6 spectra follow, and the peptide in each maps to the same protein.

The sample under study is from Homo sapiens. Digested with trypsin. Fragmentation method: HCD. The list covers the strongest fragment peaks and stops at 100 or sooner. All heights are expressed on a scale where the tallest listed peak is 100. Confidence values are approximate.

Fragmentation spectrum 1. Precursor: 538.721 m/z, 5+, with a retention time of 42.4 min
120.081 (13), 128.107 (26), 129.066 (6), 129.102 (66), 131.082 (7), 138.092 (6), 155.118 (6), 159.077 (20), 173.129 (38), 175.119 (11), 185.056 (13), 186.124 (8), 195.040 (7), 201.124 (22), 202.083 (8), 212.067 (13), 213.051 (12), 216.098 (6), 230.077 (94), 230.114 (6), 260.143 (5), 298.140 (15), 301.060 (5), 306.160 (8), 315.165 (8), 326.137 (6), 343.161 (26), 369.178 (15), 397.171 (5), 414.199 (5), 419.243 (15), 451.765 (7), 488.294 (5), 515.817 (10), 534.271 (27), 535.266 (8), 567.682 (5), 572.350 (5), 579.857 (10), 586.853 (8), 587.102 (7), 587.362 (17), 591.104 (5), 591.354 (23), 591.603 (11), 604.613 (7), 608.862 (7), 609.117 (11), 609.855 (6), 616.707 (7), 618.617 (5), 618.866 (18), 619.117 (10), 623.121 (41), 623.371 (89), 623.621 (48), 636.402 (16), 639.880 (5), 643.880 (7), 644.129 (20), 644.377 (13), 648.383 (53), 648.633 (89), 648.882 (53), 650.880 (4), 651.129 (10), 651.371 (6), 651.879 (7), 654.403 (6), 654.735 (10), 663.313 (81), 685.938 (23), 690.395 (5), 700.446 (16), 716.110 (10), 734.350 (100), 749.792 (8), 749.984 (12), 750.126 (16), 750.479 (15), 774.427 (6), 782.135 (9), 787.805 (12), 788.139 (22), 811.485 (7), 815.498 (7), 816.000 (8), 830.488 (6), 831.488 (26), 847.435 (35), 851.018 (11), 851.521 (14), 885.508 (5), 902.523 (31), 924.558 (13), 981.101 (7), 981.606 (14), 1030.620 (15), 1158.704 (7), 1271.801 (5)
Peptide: VTGANTGKIFAMKVLKKAMIVRNAK [99%]
Annotated peaks:
129.102	y1-H2O
173.129	a2
902.523	y8
831.488	y7
685.938	y12++
788.139	y21+++ 13C
201.124	b2
587.362	y5
636.402	y11++
700.446	y6
750.126	y20+++ 13C
750.479	y13++ 13C
1030.620	y9
851.521	y15++ 13C
981.606	y17++ 13C
924.558	y16++
120.081	imm. F
787.805	y21+++
749.984	y13++
851.018	y15++
654.735	y17+++ 13C
579.857	y10++
515.817	y9++
716.110	y19+++
749.792	y20+++
816.000	y14++ 13C
315.165	y3-NH3
981.101	y17++
1158.704	y10
616.707	y16+++
815.498	y14++
811.485	y22+++
451.765	y8++
654.403	y17+++
230.114	int. TGA
830.488	b16++
488.294	y4
567.682	y15+++
1271.801	y11

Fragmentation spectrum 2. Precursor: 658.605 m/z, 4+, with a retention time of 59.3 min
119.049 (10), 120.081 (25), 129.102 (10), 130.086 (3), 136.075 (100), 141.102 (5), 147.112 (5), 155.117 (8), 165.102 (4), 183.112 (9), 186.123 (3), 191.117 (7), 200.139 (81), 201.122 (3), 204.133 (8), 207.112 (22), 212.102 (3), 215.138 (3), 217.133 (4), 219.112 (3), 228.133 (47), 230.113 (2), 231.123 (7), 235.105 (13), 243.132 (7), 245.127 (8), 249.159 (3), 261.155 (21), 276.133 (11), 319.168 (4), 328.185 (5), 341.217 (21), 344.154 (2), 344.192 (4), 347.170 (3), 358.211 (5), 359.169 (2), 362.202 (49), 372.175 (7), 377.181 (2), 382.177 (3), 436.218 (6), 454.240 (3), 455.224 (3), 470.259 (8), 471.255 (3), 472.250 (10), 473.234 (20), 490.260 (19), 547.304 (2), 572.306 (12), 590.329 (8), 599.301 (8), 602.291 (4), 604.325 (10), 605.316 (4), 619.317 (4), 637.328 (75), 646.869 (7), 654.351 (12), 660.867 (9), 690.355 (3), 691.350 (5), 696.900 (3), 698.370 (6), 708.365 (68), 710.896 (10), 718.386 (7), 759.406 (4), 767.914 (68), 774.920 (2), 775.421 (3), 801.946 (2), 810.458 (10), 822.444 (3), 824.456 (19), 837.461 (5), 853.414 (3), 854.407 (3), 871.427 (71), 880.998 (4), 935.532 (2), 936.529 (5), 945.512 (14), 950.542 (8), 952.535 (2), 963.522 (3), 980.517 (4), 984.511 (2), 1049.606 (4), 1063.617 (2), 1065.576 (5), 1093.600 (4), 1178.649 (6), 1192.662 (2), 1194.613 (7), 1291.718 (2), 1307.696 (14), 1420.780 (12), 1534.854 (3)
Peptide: NILEEVKHPFIVDLIYAFQTGGK [90%]
Annotated peaks:
136.075	imm. Y
200.139	a2
637.328	y6
871.427	y8
767.914	b13++
708.365	y7
362.202	y4
228.133	b2
120.081	imm. F
207.112	int. YA-CO
261.155	y3
341.217	b3
473.234	y5-NH3
824.456	b14++
490.260	y5
945.512	b8-H2O
235.105	int. YA
572.306	int. PFIVD
654.351	precursor-NH3++++
276.133	int. FQ
129.102	y1-H2O
472.250	y5-H2O
604.325	b10++
660.867	b11++
599.301	b5
245.127	int. PF
470.259	b4
204.133	y2
1194.613	y11-H2O
191.117	int. AF-CO
243.132	int. LE
372.175	int. LEE
436.218	y8++
698.370	b6
358.211	int. PFI
147.112	y1
328.185	int. IVD
217.133	int. PF-CO
880.998	b15++
344.192	y4-H2O
319.168	y6++
759.406	b13-NH3++
619.317	y6-H2O
219.112	int. AF
186.123	y2-H2O
130.086	y1-NH3
215.138	int. LE-CO
853.414	y8-H2O
347.170	int. AFQ
854.407	y8-NH3
382.177	int. YAF
690.355	y7-H2O
212.102	int. QT-H2O
963.522	b8
935.532	a8
230.113	int. QT
377.181	int. FQT
359.169	int. FQT-H2O
984.511	y9
344.154	int. QTGG

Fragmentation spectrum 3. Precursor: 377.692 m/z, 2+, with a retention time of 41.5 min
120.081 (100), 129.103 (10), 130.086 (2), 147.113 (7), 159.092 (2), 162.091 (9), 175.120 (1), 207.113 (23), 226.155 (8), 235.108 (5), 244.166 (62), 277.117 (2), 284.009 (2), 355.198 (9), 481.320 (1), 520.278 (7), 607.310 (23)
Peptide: FSFEPK [95%]
Annotated peaks:
120.081	imm. F
244.166	y2
607.310	y5
207.113	a2
129.103	y1-H2O
355.198	y3-H2O
226.155	y2-H2O
147.113	y1
520.278	y4
235.108	b2
130.086	y1-NH3
277.117	int. FE

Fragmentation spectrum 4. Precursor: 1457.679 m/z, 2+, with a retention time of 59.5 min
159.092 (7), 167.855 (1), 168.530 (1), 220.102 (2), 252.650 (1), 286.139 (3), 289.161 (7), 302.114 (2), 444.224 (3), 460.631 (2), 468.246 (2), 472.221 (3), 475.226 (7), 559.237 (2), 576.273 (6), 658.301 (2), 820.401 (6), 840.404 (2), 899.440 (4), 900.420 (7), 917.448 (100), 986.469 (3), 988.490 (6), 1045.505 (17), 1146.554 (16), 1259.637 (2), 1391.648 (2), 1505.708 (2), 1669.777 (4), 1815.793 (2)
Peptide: AVDWWSLGALM(ox)YDMLTGAPPFTGENR [95%]
Annotated peaks:
917.448	y8
1045.505	y10
1146.554	y11
900.420	y8-NH3
475.226	y4
159.092	imm. W
289.161	y2
988.490	y9
820.401	y7
576.273	y5
899.440	y8-H2O
472.221	b4
286.139	b3
986.469	b9
444.224	a4
1815.793	y16
1391.648	b12-H2O
302.114	int. DW
1505.708	y14
1259.637	y12
840.404	b7-H2O
658.301	b5

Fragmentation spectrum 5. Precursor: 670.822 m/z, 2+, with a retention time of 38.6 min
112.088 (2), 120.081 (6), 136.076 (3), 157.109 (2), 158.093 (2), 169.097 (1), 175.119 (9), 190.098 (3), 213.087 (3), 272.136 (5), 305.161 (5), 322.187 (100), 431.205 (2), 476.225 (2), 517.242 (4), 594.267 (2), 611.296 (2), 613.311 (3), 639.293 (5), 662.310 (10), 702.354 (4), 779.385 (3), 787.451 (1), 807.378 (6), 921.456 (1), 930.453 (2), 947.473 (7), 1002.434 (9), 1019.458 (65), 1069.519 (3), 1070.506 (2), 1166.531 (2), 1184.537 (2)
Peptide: RDGFYPAPDFR [99%]
Annotated peaks:
322.187	y2
1019.458	b9
662.310	precursor-NH3++
175.119	y1
1002.434	b9-NH3
807.378	b7
120.081	imm. F
639.293	b5
305.161	y2-NH3
272.136	b2
517.242	y4-NH3
702.354	y6
213.087	int. PD
779.385	a7
136.076	imm. Y
1069.519	y9
1184.537	y10
158.093	y1-NH3
476.225	b4
611.296	a5
1166.531	b10
157.109	y1-H2O
112.088	imm. R-NH3
169.097	int. PA

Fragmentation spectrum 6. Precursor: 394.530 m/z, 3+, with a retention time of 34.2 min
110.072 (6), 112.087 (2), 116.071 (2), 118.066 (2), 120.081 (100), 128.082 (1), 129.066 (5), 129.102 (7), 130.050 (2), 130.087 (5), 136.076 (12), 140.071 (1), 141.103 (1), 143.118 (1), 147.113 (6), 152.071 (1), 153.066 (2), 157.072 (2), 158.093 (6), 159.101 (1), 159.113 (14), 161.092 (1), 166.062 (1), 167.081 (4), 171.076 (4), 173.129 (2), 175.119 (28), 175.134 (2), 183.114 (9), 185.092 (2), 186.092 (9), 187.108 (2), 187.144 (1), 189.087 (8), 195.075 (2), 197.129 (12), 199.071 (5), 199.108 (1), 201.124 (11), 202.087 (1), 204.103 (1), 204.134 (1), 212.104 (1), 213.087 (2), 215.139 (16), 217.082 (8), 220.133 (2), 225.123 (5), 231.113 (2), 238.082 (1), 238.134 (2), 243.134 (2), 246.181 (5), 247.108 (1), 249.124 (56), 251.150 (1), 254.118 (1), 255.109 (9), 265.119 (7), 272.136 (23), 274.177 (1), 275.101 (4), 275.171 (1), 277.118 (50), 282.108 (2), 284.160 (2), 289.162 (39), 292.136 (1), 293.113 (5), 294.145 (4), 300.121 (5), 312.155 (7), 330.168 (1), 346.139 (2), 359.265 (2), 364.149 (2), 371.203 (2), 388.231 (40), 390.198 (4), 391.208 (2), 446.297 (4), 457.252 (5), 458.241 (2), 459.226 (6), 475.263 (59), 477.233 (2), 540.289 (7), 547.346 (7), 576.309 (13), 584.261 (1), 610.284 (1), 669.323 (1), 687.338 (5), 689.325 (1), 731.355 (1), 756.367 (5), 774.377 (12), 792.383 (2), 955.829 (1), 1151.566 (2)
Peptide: FEISETSVNR [99%]
Annotated peaks:
120.081	imm. F
475.263	y4
249.124	a2
277.118	b2
388.231	y3
289.162	y2
175.119	y1
272.136	y2-NH3
215.139	int. EI-CO
159.113	int. SV-CO
576.309	y5
774.377	y7-H2O
201.124	int. IS
183.114	int. IS-H2O
189.087	int. TS
217.082	int. SE
312.155	int. EIS-H2O
158.093	y1-NH3
459.226	b4-H2O
225.123	int. EI-H2O
199.071	int. SE-H2O
457.252	y4-H2O
687.338	y6-H2O
171.076	int. TS-H2O
390.198	b3
371.203	y3-NH3
112.087	imm. R-NH3
187.108	int. SV
458.241	y4-NH3
243.134	int. EI
173.129	int. IS-CO
792.383	y7
477.233	b4
238.134	y4++
161.092	int. TS-CO
330.168	int. EIS

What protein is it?
Ribosomal protein S6 kinase beta-1 (RPS6KB1, P23443).

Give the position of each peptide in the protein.
RDGFYPAPDFR (7-17), FEISETSVNR (72-81), VTGANTGKIFAMKVLKKAMIVRNAK (111-135), NILEEVKHPFIVDLIYAFQTGGK (145-167), AVDWWSLGALMYDMLTGAPPFTGENR (273-298), FSFEPK (426-431).

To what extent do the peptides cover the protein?
101/525 residues (19%).